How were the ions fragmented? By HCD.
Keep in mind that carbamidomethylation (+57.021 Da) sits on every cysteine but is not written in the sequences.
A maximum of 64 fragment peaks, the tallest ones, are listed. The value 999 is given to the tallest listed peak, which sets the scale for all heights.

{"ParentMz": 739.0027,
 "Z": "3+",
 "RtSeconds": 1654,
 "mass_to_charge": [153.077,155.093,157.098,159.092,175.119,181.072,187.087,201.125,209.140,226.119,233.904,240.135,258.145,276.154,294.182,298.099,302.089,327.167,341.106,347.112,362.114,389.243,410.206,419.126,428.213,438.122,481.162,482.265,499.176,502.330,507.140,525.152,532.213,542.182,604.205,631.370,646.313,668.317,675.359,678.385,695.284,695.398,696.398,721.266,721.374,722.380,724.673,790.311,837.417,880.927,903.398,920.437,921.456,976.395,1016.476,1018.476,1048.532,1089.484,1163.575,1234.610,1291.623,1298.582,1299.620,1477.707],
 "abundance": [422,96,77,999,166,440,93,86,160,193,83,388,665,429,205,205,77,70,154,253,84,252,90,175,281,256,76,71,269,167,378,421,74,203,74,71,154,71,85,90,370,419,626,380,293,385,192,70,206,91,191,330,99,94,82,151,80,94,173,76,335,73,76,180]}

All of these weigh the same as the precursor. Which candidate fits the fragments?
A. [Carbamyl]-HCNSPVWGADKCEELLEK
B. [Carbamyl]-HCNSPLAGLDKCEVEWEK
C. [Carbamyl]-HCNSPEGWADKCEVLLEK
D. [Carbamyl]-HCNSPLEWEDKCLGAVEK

Candidate A: [Carbamyl]-HCNSPVWGADKCEELLEK.

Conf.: 99%
What each peak is:
153.077 → a1
159.092 → immonium W
181.072 → b1
258.145 → y2-H2O
276.154 → y2
341.106 → b2
362.114 → int. CNS
389.243 → y3
419.126 → int. CEE
438.122 → b3-NH3
502.330 → y4
525.152 → b4-NH3
532.213 → int. CEEL
542.182 → b4
631.370 → y5
646.313 → y11++
721.266 → b6-NH3
837.417 → y14++
880.927 → y15++
903.398 → y7-NH3
920.437 → y7
1048.532 → y8
1163.575 → y9
1234.610 → y10
1291.623 → y11
1477.707 → y12